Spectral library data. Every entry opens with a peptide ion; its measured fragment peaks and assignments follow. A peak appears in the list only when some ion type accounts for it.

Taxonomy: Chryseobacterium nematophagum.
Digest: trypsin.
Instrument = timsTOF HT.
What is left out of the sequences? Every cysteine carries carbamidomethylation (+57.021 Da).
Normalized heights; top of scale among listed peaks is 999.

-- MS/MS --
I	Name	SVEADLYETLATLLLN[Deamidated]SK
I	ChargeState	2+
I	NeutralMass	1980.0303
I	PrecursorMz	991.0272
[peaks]
• 1366.751/655 (y12)
• 1203.678/689 (y11)
• 1174.563/71 (b11-18)
• 1074.644/487 (y10)
• 1008.453/64 (b9)
• 973.600/185 (y9)
• 907.405/249 (b8)
• 860.507/999 (y8)
• 789.473/570 (y7)
• 778.369/299 (b7)
• 760.348/239 (b7-18)
• 688.425/381 (y6)
• 615.301/715 (b6)
• 597.286/344 (b6-18)
• 587.305/143 (a6)
• 575.344/316 (y5)
• 557.333/85 (y5-18)
• 502.213/405 (b5)
• 484.206/412 (b5-18)
• 462.256/402 (y4)
• 349.175/124 (y3)
• 316.150/176 (b3)
• 298.136/60 (b3-18)
Probability: 95%